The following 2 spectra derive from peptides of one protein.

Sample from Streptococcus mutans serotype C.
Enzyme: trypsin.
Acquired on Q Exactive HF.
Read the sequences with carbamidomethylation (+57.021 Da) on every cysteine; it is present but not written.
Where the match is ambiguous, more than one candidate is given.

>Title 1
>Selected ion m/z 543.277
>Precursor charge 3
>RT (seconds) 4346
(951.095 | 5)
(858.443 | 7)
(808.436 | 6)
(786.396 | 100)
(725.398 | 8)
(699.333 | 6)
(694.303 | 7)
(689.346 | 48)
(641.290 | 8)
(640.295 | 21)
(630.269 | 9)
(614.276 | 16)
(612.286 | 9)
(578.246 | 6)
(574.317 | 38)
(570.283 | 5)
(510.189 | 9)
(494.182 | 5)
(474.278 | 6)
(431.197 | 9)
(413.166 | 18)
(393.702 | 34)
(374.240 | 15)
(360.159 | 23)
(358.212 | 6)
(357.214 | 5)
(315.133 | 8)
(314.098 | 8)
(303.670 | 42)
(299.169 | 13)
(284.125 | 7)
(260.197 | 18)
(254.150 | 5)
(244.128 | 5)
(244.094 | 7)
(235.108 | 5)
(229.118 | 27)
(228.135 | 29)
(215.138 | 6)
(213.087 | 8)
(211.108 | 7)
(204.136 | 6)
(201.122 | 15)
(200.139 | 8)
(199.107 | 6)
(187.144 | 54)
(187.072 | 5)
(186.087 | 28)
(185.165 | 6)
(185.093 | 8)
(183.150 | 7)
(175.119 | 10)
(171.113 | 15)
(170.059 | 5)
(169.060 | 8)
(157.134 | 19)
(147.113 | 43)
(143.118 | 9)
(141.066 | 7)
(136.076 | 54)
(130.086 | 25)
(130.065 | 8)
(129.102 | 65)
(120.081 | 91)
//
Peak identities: 147.113 = y1, 260.197 = y2, 374.240 = y3, 574.317 = y5, 689.346 = y6, 786.396 = y7, 393.702 = y7^2, 186.087 = b2, 299.169 = b3, 630.269 = b6, 129.102 = y1-H2O, 130.086 = y1-NH3, 357.214 = y3-NH3, 169.060 = b2-NH3, 284.125 = internal PDA, 413.166 = internal PDAE, 640.295 = internal PDAENL
Call: ANLDDTVIPDAENLK
Conf.: 0.99
Alternatives: n/a

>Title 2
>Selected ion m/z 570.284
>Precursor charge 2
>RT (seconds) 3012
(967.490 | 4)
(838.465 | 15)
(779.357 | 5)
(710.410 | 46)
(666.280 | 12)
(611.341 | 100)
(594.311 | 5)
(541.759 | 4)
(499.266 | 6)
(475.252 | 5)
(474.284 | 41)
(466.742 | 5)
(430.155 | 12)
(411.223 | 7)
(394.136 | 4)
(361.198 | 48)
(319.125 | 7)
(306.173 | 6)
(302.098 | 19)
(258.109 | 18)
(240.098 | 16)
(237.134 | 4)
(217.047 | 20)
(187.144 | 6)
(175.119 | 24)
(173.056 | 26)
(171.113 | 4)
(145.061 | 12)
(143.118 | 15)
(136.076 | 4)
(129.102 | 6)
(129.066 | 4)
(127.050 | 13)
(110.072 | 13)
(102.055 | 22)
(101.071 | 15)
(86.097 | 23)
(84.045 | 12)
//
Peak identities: 175.119 = y1, 361.198 = y2, 474.284 = y3, 611.341 = y4, 306.173 = y4^2, 710.410 = y5, 838.465 = y6, 173.056 = b2, 302.098 = b3, 430.155 = b4, 666.280 = b6, 779.357 = b7, 594.311 = y4-NH3, 411.223 = y6-NH3^2, 475.252 = y7-H2O^2, 145.061 = a2, 237.134 = internal VH, 240.098 = internal EQ-H2O, 258.109 = internal EQ, 84.045 = imm. E-H2O, 86.097 = imm. L/I, 101.071 = imm. Q, 102.055 = imm. E, 110.072 = imm. H
Call: GDEQVHIWR
Conf.: 0.99
Alternatives: n/a

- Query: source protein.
  2,3-bisphosphoglycerate-dependent phosphoglycerate mutase (gpmA, P59161).

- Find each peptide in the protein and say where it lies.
  GDEQVHIWR (106-114), ANLDDTVIPDAENLK (139-153).

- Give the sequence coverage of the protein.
  A total of 24 of 230 residues (10%).